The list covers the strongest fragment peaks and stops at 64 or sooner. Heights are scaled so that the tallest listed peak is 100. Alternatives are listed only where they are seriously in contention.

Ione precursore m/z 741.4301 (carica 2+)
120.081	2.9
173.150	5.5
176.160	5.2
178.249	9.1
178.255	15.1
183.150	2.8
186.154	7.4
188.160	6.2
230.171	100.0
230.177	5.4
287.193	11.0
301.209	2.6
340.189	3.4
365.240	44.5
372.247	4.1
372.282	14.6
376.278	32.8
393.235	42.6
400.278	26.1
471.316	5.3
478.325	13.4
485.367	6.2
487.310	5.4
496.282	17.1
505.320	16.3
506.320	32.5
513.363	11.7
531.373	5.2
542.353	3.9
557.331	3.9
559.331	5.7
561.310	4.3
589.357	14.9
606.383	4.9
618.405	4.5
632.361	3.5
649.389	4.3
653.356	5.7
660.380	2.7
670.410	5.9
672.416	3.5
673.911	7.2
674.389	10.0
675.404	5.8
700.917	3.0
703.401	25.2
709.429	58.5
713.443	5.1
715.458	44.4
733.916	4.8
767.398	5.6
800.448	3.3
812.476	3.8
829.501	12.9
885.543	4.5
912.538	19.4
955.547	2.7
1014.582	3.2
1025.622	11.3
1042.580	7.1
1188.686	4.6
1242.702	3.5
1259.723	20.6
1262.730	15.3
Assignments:
whole tag	230.171
precursor-64^2	709.429
a1	365.240
y4	715.458
b1	393.235
y1	376.278
b2	506.320
b4-64	703.401
y6-64	912.538
y2	505.320
b3-64	589.357
a2	478.325
y5	829.501
y7-64	1025.622
b7-64	1042.580
b3	653.356
b4	767.398
y2-18	487.310
y3	618.405
y5-17	812.476
int PLE	340.189
Hits:
1. [+229.1629]-YLM[+15.9949]NPLEK[+229.1629] (high)
Monoisotopic mass: 1480.8365 Da
Intensity explained: 63%
Order taken from the database: none

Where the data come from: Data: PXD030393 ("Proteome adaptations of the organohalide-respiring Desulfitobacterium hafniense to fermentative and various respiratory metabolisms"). Source organism: Desulfitobacterium hafniense DCB-2. The sample: strain: DCB-2; material: cells; extract: OFF-Gel peptide fraction; fraction: 07. The digestion used trypsin. MS/MS on Orbitrap Fusion Lumos, fragmentation by HCD.